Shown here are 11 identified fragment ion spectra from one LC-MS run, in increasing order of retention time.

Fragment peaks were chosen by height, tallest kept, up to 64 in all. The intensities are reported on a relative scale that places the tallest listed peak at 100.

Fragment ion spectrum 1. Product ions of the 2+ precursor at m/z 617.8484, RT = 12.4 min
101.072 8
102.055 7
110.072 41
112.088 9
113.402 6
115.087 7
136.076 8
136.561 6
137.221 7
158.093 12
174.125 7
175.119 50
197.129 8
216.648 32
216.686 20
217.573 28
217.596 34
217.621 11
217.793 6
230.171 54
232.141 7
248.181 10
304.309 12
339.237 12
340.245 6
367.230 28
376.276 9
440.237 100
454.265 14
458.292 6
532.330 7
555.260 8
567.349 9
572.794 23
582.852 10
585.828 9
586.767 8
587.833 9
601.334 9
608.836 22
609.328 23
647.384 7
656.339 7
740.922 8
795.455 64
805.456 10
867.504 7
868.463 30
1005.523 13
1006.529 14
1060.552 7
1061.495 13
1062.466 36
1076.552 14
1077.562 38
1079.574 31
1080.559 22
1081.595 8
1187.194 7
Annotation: 440.237 y4+ | 795.455 b5+ | 230.171 cleaved tag | 175.119 y1+ | 110.072 H immonium | 868.463 y8+ | 367.230 b1+ | 609.328 p-NH3++ | 608.836 p-H2O++ | 454.265 b2+ | 339.237 a1+ | 158.093 y1-NH3+ | 112.088 R-NH3 immonium | 567.349 b3+ | 555.260 y5+ | 232.141 y2+
Leading candidate: (tmt)-HSILDAHGR
Confidence in the match: high
Other candidates: none in contention
Chemical formula: C50[13C]4H88N17[15N]O15
Share of listed intensity explained: 46%
Cleavages seen: 7 of 8
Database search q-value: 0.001
Species: Rattus norvegicus

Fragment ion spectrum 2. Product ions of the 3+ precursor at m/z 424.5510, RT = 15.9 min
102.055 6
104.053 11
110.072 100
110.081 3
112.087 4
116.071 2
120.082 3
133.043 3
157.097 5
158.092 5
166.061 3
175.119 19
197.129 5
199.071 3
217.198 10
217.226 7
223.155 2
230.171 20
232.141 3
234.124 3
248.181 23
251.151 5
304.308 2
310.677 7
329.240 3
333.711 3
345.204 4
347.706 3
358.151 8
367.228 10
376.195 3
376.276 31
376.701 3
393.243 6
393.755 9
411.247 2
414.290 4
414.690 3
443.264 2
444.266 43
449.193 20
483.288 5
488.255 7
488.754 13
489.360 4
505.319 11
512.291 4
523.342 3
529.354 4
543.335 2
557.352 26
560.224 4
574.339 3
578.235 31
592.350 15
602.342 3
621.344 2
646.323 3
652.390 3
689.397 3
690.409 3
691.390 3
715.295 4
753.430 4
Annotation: 110.072 H immonium | 444.266 b2+ | 578.235 y5+ | 557.352 b3+ | 230.171 cleaved tag | 449.193 y4+ | 175.119 y1+ | 358.151 y6++ | 102.055 E immonium | 251.151 int LH | 158.092 y1-NH3+ | 560.224 y5-H2O+ | 112.087 R-NH3 immonium | 715.295 y6+ | 529.354 a3+ | 133.043 C(cam) immonium | 232.141 y2+ | 347.706 b4++ | 414.690 y7++ | 329.240 b1+ | 223.155 int LH-CO
Leading candidate: (tmt)-VDLHEGC(cam)GR
Confidence in the match: high
Other candidates: none in contention
Chemical formula: C49[13C]4H87N16[15N]O17S
Share of listed intensity explained: 55%
Cleavages seen: 7 of 8
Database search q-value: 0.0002
Species: Rattus norvegicus

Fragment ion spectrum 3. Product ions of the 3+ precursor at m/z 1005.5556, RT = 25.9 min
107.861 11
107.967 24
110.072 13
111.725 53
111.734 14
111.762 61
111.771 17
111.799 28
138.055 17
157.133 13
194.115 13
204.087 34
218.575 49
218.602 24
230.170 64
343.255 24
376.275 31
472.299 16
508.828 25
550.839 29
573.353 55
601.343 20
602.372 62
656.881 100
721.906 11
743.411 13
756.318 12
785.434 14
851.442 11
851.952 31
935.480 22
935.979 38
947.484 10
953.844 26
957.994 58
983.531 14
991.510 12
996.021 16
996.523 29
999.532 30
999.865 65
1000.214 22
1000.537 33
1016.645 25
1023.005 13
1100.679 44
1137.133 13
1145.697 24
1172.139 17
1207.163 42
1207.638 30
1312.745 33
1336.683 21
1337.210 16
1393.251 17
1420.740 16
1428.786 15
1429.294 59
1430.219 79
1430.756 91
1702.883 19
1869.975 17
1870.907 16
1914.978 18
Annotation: 656.881 b8++ | 999.865 p-NH3+++ | 230.170 cleaved tag | 602.372 y3+ | 957.994 y13++ | 573.353 y6++ | 1100.679 b6+ | 1207.163 b16++ | 935.979 b13++ isotope | 1312.745 b8+ | 851.952 y11++ | 376.275 y1+ | 999.532 p-H2O+++ | 1207.638 y16++ | 550.839 b6++ | 1016.645 y5+ | 508.828 y5++ | 1145.697 y6+ | 343.255 b1+ | 935.480 b13++ | 1336.683 y18++ | 601.343 b3+ | 1702.883 y11+ | 1914.978 y13+ | 1869.975 b13+ | 1172.139 y15++ | 472.299 b2+ | 1428.786 y9-NH3+ | 785.434 b10++ | 743.411 b5+ | 991.510 b14-NH3++
Leading candidate: (tmt)-LEEAAK(tmt)PDEQGQDEGK(tmt)PEK(tmt)
Confidence in the match: high
Other candidates: none in contention
Chemical formula: C119[13C]16H220N28[15N]4O44
Share of listed intensity explained: 54%
Cleavages seen: 12 of 18
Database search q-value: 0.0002
Species: Rattus norvegicus

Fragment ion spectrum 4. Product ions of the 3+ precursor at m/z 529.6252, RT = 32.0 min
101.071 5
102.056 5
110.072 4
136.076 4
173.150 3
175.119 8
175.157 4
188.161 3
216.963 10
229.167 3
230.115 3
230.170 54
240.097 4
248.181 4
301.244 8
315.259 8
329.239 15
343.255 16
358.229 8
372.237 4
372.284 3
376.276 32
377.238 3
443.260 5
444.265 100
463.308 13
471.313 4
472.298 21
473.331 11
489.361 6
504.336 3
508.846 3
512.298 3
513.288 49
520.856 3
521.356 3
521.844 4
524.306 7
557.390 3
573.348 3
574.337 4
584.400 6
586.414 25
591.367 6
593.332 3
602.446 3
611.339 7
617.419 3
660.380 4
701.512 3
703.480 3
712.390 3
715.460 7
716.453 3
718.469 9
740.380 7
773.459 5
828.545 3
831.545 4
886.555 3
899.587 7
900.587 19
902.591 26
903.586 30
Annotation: 230.170 cleaved tag | 376.276 y1+ | 463.308 y2+ | 740.380 b4+ | 524.306 b2+ | 611.339 b3+ | 591.367 y3+ | 101.071 Q immonium | 102.056 E immonium | 574.337 y3-NH3+ | 593.332 b3-H2O+ | 377.238 b1+ | 712.390 a4+
Leading candidate: (tmt)-FFSEQQQSK(tmt)
Confidence in the match: fairly high
Other candidates: none in contention
Chemical formula: C66[13C]8H113N15[15N]2O21
Share of listed intensity explained: 23%
Cleavages seen: 7 of 8
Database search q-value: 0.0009
Species: Rattus norvegicus

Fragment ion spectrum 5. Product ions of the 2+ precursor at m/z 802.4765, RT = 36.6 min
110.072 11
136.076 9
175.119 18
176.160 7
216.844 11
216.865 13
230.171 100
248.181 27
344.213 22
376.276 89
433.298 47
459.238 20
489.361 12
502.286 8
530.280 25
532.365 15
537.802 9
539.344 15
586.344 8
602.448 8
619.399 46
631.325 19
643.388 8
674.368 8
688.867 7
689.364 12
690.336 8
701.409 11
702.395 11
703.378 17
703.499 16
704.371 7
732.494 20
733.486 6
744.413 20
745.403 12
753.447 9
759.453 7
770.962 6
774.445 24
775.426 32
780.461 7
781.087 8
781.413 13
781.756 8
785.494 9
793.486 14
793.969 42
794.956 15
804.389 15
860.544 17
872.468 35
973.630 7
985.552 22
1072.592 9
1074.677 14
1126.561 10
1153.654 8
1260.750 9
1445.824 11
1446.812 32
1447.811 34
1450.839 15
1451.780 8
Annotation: 230.171 cleaved tag | 376.276 y1+ | 433.298 y2+ | 619.399 y4+ | 793.969 p-NH3++ | 872.468 b6+ | 530.280 b3+ | 344.213 b1+ | 985.552 b7+ | 744.413 b5+ | 732.494 y5+ | 631.325 b4+ | 860.544 y6+ | 532.365 y3+ | 1074.677 y8+ | 1072.592 b8+ | 1260.750 y10+ | 502.286 a3+ | 1153.654 b9-H2O+ | 973.630 y7+
Leading candidate: (tmt)-NGETLQISVGK(tmt)
Confidence in the match: high
Other candidates: none in contention
Chemical formula: C64[13C]8H124N16[15N]2O22
Share of listed intensity explained: 50%
Cleavages seen: 9 of 10
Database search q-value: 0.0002
Species: Rattus norvegicus

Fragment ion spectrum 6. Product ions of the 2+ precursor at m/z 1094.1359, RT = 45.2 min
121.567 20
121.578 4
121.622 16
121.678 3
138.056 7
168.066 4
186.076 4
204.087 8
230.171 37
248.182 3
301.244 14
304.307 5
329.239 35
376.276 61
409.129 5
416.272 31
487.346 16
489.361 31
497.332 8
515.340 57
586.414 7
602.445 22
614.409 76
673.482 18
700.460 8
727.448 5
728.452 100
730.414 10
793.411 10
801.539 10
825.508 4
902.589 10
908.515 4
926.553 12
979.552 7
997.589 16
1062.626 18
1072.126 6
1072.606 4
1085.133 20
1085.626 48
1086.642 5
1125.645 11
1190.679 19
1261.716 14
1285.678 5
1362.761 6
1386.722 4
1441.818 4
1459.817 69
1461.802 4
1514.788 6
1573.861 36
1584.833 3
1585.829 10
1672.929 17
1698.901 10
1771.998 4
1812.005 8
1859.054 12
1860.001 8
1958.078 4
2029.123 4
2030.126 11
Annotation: 728.452 b5+ | 614.409 b4+ | 1459.817 y11+ | 376.276 y1+ | 515.340 b3+ | 1085.626 p-NH3++ | 230.171 cleaved tag | 1573.861 y12+ | 329.239 b1+ | 416.272 b2+ | 489.361 y2+ | 602.445 y3+ | 1085.133 p-H2O++ | 1190.679 y8+ | 1062.626 y7+ | 673.482 y4+ | 1672.929 y13+ | 997.589 b8+ | 487.346 a3+ | 301.244 a1+ | 1261.716 y9+ | 926.553 b7+ | 1125.645 b9+ | 1585.829 b13+ | 902.589 y6+ | 1698.901 b14+ | 801.539 y5+ | 730.414 y11++ | 700.460 a5+ | 1812.005 b15+ | 497.332 b3-H2O+ | 586.414 a4+ | 1514.788 b12+ | 1362.761 y10+ | 1285.678 b10+ | 825.508 b6+ | 1771.998 y14+ | 1441.818 y11-H2O+ | 1386.722 b11+
Leading candidate: (tmt)-VSVVNPTAQC(cam)TQALLK(tmt)
Confidence in the match: high
Other candidates: none in contention
Chemical formula: C90[13C]8H169N23[15N]2O28S
Share of listed intensity explained: 84%
Cleavages seen: 15 of 15
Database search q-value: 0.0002
Species: Rattus norvegicus

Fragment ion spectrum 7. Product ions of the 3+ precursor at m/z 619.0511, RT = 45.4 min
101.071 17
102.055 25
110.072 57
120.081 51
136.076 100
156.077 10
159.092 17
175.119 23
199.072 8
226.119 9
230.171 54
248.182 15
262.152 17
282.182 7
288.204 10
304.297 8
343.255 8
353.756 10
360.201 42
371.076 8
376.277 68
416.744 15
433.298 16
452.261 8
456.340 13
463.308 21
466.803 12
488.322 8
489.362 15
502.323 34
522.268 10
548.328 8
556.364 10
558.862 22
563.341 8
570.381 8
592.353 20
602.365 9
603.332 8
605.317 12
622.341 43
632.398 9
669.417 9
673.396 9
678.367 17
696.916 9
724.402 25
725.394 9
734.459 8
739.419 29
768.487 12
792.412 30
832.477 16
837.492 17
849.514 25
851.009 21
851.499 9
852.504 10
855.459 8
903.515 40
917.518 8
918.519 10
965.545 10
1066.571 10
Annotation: 376.277 y1+ | 230.171 cleaved tag | 120.081 F immonium | 502.323 b5++ | 739.419 y4+ | 102.055 E immonium | 558.862 b6++ | 463.308 y2+ | 592.353 y3+ | 466.803 b4++ | 852.504 y5+ | 632.398 b7++ | 696.916 b8++
Leading candidate: (tmt)-K(tmt)FPTAIFESK(tmt)
Confidence in the match: high
Other candidates: none in contention
Chemical formula: C80[13C]12H146N15[15N]3O21
Share of listed intensity explained: 30%
Cleavages seen: 6 of 9
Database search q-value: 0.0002
Species: Rattus norvegicus

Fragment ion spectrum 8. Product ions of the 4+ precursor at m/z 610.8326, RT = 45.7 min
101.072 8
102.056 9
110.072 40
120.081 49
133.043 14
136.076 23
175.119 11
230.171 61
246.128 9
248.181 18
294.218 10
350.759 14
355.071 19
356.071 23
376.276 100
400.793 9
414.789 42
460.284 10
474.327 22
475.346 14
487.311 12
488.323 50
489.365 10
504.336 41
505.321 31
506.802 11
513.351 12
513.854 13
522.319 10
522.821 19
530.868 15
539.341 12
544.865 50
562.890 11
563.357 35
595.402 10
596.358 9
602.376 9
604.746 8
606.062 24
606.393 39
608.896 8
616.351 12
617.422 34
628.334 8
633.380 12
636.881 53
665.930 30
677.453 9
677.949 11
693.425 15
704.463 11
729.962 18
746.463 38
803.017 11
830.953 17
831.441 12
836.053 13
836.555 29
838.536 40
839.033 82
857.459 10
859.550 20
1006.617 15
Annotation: 376.276 y1+ | 230.171 cleaved tag | 636.881 b9++ | 120.081 F immonium | 505.321 y2+ | 830.953 b12++ | 693.425 b10++ | 133.043 C(cam) immonium | 633.380 y3+ | 487.311 y2-H2O+ | 616.351 y3-NH3+ | 831.441 y5-CH4SO+ | 506.802 b7++ | 102.056 E immonium | 101.072 Q immonium
Leading candidate: (tmt)-IRPESSILFLC(cam)DM(ox)QEK(tmt)
Confidence in the match: fairly high
Other candidates: none in contention
Chemical formula: C101[13C]8H180N24[15N]2O32S2
Share of listed intensity explained: 29%
Cleavages seen: 7 of 15
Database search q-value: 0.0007
Species: Rattus norvegicus

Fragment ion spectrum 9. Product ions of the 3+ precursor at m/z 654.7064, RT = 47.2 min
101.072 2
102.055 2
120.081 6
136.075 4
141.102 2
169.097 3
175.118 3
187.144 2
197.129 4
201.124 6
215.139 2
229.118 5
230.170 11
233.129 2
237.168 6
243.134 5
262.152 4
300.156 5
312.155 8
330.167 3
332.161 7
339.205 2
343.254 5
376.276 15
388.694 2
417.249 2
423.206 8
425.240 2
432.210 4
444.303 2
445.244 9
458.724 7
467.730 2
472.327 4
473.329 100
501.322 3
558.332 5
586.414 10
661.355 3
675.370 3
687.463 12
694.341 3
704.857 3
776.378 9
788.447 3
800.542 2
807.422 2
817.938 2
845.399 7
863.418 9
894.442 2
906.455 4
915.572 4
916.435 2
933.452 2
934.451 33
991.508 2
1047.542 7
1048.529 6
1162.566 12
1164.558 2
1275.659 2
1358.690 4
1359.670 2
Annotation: 473.329 y2+ | 934.451 b7+ | 376.276 y1+ | 687.463 y4+ | 1162.566 b9+ | 230.170 cleaved tag | 586.414 y3+ | 776.378 b5+ | 863.418 b6+ | 312.155 int DLT-H2O | 1047.542 b8+ | 845.399 b6-H2O+ | 201.124 int ID-CO | 237.168 y2++ | 300.156 int AID | 343.254 b1+ | 229.118 int ID | 906.455 a7+ | 1358.690 b11-H2O+ | 197.129 int LT-H2O | 915.572 y6+ | 661.355 b4+ | 330.167 int DLT | 501.322 b3+ | 916.435 b7-H2O+ | 215.139 int LT | 187.144 int LT-CO | 444.303 b2+ | 800.542 y5+ | 1275.659 b10+
Leading candidate: (tmt)-ITGC(cam)DSAIDLTLPK(tmt)
Confidence in the match: high
Other candidates: none in contention
Chemical formula: C80[13C]8H150N18[15N]2O27S
Share of listed intensity explained: 72%
Cleavages seen: 13 of 13
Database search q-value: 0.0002
Species: Rattus norvegicus

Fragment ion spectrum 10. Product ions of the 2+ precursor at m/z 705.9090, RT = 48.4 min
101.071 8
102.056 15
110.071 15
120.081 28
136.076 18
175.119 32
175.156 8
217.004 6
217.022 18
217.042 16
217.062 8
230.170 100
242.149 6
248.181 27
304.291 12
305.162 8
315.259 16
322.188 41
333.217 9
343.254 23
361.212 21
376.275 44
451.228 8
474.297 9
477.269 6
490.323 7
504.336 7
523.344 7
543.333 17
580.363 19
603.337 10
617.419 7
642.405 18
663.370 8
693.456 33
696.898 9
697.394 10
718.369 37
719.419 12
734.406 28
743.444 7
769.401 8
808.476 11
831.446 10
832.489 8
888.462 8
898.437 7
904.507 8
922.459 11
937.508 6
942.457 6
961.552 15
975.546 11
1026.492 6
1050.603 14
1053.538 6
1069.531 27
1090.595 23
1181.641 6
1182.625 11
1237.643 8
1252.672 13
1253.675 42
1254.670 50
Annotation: 230.170 cleaved tag | 376.275 y1+ | 718.369 b4+ | 693.456 y4+ | 120.081 F immonium | 361.212 b1+ | 580.363 y3+ | 102.056 E immonium | 1050.603 y7+ | 808.476 y5+ | 831.446 b5+ | 697.394 p-NH3++ | 603.337 b3+ | 474.297 b2+ | 333.217 a1+ | 696.898 p-H2O++ | 888.462 b6+ | 523.344 y2+ | 937.508 y6+
Leading candidate: (tmt)-MLEDLGFK(tmt)
Confidence in the match: high
Other candidates: none in contention
Chemical formula: C59[13C]8H109N11[15N]2O17S
Share of listed intensity explained: 38%
Cleavages seen: 7 of 7
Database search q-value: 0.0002
Species: Rattus norvegicus
Probably mixed in: (tmt)-EAIVTSEELGQDLEHVEVLQK(tmt), 4+, precursor 706.89. Ions: 504.336 y2+ | 543.333 b3+ | 617.419 y3+ | 642.405 b4+ | 743.444 b5+

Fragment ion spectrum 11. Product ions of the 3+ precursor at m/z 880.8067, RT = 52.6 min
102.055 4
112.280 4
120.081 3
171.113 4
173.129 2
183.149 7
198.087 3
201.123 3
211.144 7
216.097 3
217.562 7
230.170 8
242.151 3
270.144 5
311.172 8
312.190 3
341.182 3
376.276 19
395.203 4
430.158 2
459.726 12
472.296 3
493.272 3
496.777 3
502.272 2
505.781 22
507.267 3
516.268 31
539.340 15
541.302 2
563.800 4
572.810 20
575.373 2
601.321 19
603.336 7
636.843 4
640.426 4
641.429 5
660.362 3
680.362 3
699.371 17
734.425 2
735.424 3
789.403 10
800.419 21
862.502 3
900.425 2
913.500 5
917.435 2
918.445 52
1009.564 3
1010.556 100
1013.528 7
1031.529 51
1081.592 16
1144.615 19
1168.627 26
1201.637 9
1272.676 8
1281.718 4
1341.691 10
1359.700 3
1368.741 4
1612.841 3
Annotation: 1010.556 y6+ | 918.445 b6+ | 1031.529 b7+ | 1168.627 y8+ | 505.781 y6++ | 800.419 y4+ | 376.276 y1+ | 1144.615 b8+ | 699.371 y3+ | 1081.592 y7+ | 539.340 y2+ | 789.403 b5+ | 1341.691 b11-H2O+ | 1201.637 b9+ | 1272.676 b10+ | 230.170 cleaved tag | 1013.528 b7-H2O+ | 603.336 b3+ | 183.149 int PL-CO | 211.144 int PL | 913.500 y5+ | 1368.741 y10+ | 102.055 E immonium | 1281.718 y9+ | 171.113 int LG | 201.123 int SL | 216.097 int GAS | 660.362 b4+ | 1359.700 b11+ | 312.190 int PLT | 198.087 int GAS-H2O | 472.296 b2+ | 496.777 y6-H2O++ | 1612.841 b14-H2O+ | 242.151 int LGA | 173.129 int SL-CO | 541.302 y7++
Leading candidate: (tmt)-ELMGEEILGASLSAPLTC(cam)YK(tmt)
Confidence in the match: high
Other candidates: none in contention
Chemical formula: C111[13C]8H196N24[15N]2O36S2
Share of listed intensity explained: 75%
Cleavages seen: 18 of 19
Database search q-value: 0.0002

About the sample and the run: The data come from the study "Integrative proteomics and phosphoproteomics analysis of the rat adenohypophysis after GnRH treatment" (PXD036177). The specimen is from Rattus norvegicus. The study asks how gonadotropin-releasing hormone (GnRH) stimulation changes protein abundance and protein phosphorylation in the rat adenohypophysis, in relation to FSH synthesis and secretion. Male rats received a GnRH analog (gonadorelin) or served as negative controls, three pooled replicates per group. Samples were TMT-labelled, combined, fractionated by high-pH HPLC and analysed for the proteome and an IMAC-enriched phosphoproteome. Experimental condition: material: adenohypophysis; multiplexed conditions: negative control and GnRH (gonadorelin) treated. Proteins were digested with trypsin. Instrument used: Q Exactive HF. Fragmentation used: HCD.